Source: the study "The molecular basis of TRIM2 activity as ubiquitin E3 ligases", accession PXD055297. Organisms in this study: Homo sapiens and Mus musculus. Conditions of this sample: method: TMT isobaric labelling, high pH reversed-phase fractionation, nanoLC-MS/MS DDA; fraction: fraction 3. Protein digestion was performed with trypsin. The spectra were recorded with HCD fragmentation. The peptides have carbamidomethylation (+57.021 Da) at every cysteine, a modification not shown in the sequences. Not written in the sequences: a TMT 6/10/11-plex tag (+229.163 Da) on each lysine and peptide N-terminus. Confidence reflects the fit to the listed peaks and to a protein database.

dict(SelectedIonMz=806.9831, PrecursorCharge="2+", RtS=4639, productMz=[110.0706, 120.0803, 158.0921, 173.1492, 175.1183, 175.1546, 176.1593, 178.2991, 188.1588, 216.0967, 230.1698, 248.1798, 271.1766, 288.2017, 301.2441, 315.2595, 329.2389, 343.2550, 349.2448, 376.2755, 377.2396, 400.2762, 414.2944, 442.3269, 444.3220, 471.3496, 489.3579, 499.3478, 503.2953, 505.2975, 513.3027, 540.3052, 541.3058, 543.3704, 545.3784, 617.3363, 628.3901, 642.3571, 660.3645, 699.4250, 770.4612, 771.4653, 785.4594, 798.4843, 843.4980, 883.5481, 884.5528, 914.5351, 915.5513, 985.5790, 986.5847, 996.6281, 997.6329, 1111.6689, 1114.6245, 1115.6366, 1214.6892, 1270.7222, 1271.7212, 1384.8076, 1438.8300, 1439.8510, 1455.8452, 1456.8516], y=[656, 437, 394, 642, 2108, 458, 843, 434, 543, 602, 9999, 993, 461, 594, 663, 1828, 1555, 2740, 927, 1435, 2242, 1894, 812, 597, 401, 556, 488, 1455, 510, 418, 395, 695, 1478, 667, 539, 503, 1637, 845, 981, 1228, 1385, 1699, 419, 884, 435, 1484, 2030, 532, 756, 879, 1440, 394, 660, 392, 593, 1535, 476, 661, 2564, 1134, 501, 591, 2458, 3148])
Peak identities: y1-NH3 (158.0921), y1 (175.1183), intact tag (230.1698), y2-NH3 (271.1766), y2 (288.2017), a1 (315.2595), b1 (343.2550), b2 (400.2762), a3 (471.3496), b3 (499.3478), y4 (503.2953), y5 (617.3363), b4 (628.3901), b5 (699.4250), b6 (770.4612), p-NH3²⁺ (798.4843), y7 (843.4980), b7 (883.5481), y8 (914.5351), y9 (985.5790), b8 (996.6281), y10 (1114.6245), y12 (1270.7222), b12 (1438.8300)
Sequence: LGVEAALINTNLR (0.99)
Modifications: only the fixed ones | Elemental formula: C68[13C]4H126N19[15N]O21 | Calculated mass: 1611.9511 Da | Mass error: +0.3 ppm | Share of listed intensity explained: 46% | Backbone bonds with an ion: 11 of 12